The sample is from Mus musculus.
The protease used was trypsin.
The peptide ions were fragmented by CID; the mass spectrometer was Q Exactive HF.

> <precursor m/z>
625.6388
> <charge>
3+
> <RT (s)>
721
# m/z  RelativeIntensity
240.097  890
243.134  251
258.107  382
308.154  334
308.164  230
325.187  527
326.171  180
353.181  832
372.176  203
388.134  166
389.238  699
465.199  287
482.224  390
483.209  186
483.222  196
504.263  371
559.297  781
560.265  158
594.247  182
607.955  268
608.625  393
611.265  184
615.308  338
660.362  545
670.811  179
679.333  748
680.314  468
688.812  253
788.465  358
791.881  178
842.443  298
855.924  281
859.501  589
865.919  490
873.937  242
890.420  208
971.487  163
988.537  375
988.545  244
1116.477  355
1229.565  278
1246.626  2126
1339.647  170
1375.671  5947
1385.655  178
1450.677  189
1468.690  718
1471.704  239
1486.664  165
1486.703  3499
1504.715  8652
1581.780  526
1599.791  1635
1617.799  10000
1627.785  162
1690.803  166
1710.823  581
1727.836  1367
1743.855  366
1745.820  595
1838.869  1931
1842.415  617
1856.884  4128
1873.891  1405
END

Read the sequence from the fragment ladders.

Taking the precursor at m/z 625.6388 with its charge of 3+, we get a neutral mass of 1873.895 Da.

The y series is read from the C-terminus and starts from water plus a proton (19.018):
y(n) 389.238: +370.220 = a gap of unknown composition
y(n) 504.263: +115.025 = possibly D
y(n) 660.362: +156.099 = R
y(n) 788.465: +128.103 = K
y(n) 859.501: +71.036 = A
y(n) 988.545: +129.044 = E
y(n) 1246.626: +258.081 = possibly E + E
y(n) 1375.671: +129.045 = E
y(n) 1504.715: +129.044 = E
y(n) 1617.799: +113.084 = L/I
From: last y ion; to: whole peptide (MH+); difference: 257.10 = tentatively A + W, or C(+57.02) + P, or E + Q, order unknown

The b ladder begins at 1.007 (a proton) and is read from the N-terminus:
b2 258.107: +257.100 = tentatively A + W, or C(+57.02) + P, or E + Q, order unknown
b(n) 1486.664: +1228.557 = a gap of unknown composition
From: last b ion; to: whole peptide (MH+ - H2O); difference: 370.23 = a gap of unknown composition

Together the steps give [257.100 Da]LEE[258.081 Da]EAKR[115.025 Da][370.220 Da], with each open stretch written as its mass. L = Leu or Ile.

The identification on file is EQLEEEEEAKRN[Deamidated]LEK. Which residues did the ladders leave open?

Gap 257.100 -> EQ (257.101)
Gap 258.081 -> EE (258.085)
Gap 115.025 -> N[Deamidated] (115.027)
Gap 370.220 -> LEK (370.222)
Peptide mass: 1873.891 Da (calculated).

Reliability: 0.95
Assigned peaks: 240.097 b2-H2O | 243.134 internal LE | 258.107 b2 | 353.181 b3-H2O | 372.176 internal LEE | 388.134 internal EEE | 389.238 y3 | 482.224 b4-H2O | 483.209 b4-NH3 | 504.263 y4 | 559.297 y9(2+) | 611.265 b5-H2O | 615.308 y10-NH3(2+) | 660.362 y5 | 679.333 y11-H2O(2+) | 788.465 y6 | 859.501 y7 | 988.545 y8 | 1246.626 y10 | 1375.671 y11 | 1486.664 b12 | 1486.703 y12-H2O | 1504.715 y12 | 1599.791 y13-H2O | 1617.799 y13 | 1727.836 y14-H2O